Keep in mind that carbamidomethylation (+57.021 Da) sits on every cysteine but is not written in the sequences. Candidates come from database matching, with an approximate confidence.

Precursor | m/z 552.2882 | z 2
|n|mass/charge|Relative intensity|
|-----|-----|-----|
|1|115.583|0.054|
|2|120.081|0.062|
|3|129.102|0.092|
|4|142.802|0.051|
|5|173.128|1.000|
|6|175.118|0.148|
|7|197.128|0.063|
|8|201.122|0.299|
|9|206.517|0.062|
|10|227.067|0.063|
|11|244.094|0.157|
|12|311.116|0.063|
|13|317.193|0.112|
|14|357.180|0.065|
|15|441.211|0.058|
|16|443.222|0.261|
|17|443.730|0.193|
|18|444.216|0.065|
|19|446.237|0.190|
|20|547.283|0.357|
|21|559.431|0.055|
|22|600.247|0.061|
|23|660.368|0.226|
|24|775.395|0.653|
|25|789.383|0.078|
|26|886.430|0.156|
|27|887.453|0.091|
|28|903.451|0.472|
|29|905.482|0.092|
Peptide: SLQDLTEAAR
Certainty: 99%
Close rivals: none found
Mods: none
Formula: C45H78N14O18
Calculated monoisotopic mass: 1102.5619 Da
Explained intensity: 77%
Cleavages seen: 7 of 9
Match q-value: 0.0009
Observed mass: 1102.562 Da
Residues the ladder does not order: S1-L2
Matched peaks: 173.128 a2; 775.395 y7; 903.451 y8; 547.283 y5; 201.122 b2; 443.222 y8-18^2; 660.368 y6; 446.237 y4; 244.094 internal QD; 886.430 y8-17; 175.118 y1; 317.193 y3; 444.216 b4

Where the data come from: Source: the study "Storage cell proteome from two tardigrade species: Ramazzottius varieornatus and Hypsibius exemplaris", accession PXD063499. Species listed for the study: Ramazzottius varieornatus and Hypsibius exemplaris. Conditions of this sample: material: storage cells; treatment: starved 48 h. The digesting enzyme was trypsin. Fragmentation: HCD; instrument: Orbitrap Exploris 480.